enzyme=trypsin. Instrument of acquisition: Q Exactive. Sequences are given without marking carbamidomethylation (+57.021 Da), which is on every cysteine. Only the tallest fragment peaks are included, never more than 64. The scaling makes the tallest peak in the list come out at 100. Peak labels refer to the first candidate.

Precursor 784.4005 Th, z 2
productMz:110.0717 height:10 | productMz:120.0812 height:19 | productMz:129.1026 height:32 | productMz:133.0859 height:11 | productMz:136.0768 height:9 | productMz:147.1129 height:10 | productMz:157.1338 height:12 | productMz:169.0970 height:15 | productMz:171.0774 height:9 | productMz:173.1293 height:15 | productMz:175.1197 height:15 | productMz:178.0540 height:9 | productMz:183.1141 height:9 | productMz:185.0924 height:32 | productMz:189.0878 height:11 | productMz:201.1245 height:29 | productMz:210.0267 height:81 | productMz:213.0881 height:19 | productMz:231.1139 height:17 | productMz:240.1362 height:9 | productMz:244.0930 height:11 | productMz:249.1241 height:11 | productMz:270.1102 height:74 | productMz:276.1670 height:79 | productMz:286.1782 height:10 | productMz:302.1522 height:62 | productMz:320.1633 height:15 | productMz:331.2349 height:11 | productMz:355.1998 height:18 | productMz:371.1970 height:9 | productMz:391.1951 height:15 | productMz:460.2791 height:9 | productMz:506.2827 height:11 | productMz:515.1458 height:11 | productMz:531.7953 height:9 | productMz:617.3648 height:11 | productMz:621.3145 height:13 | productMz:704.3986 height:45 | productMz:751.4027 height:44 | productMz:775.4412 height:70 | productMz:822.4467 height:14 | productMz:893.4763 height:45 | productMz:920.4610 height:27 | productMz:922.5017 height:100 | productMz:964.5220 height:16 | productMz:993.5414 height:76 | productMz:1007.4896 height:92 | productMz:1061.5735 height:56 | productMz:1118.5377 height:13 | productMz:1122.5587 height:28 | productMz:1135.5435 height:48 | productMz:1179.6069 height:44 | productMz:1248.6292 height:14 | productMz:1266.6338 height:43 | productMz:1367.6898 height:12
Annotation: 120.08 -> F immonium; 171.08 -> internal-ST-H2O; 173.13 -> a2; 175.12 -> y1; 183.11 -> b2-H2O; 189.09 -> internal-ST; 201.12 -> b2; 276.17 -> y2; 371.20 -> b4-H2O; 391.20 -> y3; 617.36 -> y5; 704.40 -> y6; 775.44 -> y7; 922.50 -> y8; 993.54 -> y9; 1179.61 -> y11; 1248.63 -> y12-H2O; 1266.63 -> y12; 1367.69 -> y13
Best match: LSTSGEAFASLLDTR (99%)
Modifications: none
Chemical formula: C67H110N18O25
Calculated monoisotopic mass: 1566.7890 Da
Matched intensity: 41%
Backbone bonds with an ion: 11 of 14